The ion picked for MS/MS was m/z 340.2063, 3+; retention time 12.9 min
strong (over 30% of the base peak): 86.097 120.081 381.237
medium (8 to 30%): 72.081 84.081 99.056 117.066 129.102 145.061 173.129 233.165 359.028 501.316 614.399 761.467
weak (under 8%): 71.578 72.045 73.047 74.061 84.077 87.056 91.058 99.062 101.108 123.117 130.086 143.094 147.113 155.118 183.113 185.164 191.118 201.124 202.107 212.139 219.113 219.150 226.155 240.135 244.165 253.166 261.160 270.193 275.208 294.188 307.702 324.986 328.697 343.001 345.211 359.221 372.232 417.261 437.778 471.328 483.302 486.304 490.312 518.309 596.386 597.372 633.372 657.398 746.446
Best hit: GSLFLRTPK
Certainty: 99%
Mass error: -0.0 ppm
Matched intensity: 76%
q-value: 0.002
Measured neutral mass: 1017.597 Da
Order taken from the database: G1-S2
Assigned peaks: y1²⁺ 74.06, imm(K-NH3) 84.08, imm(L/I) 86.10, imm(K) 101.11, a2 117.07, imm(F) 120.08, y1-H2O 129.10, y1-NH3 130.09, b2 145.06, y1 147.11, int(SL-CO) 173.13, int(SL-H2O) 183.11, int(SL) 201.12, y2-H2O 226.16, int(LF-CO) 233.17, b3-H2O 240.14, y2 244.17, int(LF) 261.16, int(LR) 270.19, y5²⁺ 307.70, b6-H2O²⁺ 328.70, y3 345.21, y6-H2O²⁺ 372.23, y6²⁺ 381.24, int(FLR) 417.26, y7²⁺ 437.78, y4-H2O 483.30, y4 501.32, int(FLRT) 518.31, y5-H2O 596.39, y5-NH3 597.37, y5 614.40, y6 761.47

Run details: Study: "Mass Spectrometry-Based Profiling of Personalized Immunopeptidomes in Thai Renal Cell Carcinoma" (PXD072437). The biological source of the sample is Homo sapiens. Sample conditions: material: kidney tumour tissue; clinical group: renal cell carcinoma; extract: HLA class I immunopeptides (W6/32 immunoprecipitation); fraction: 2. The peptides under study were measured in the absence of a protease digestion step. Instrument of acquisition: Q Exactive HF.